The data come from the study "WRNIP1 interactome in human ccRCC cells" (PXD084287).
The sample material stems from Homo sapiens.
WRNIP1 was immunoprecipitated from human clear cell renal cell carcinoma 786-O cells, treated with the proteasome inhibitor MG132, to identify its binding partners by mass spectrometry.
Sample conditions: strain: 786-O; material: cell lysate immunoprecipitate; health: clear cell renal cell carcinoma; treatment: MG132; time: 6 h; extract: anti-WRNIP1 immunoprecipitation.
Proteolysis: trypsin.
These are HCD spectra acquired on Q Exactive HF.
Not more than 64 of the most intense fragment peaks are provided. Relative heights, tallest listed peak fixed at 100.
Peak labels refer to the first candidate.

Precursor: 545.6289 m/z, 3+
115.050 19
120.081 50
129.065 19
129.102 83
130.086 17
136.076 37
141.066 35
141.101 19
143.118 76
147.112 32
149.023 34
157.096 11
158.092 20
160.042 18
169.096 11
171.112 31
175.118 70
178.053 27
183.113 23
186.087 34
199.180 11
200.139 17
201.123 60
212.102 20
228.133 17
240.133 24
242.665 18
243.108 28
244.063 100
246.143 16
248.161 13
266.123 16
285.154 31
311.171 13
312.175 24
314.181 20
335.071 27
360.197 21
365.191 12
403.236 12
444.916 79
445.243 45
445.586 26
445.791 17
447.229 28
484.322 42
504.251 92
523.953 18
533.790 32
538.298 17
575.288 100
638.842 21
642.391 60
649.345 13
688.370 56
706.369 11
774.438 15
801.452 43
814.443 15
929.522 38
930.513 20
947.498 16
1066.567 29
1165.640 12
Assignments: y1 175.12 | y4 360.20 | y5 447.23 | y6 504.25 | y7 575.29 | y8 688.37 | y9 801.45 | y11 1066.57 | y11(2+) 533.79 | y12 1165.64 | b2 115.05 | b3 186.09 | b4 243.11 | b10 947.50 | y13-17(2+) 638.84 | a3 158.09 | AGV internal 228.13 | GVQ internal 285.15 | QVH internal 365.19
Candidates:
1. GGAGVQVHQLLAGSGGAR (very strong)
Elemental formula: C68H115N25O22 | Calculated mass: 1633.8649 Da | Mass error: +0.0 ppm | Intensity explained: 34% | Cleavages seen: 12 of 17 | Taxon: Homo sapiens | Residues whose order the peaks leave open: V5-Q6, H8-Q9, G15-A17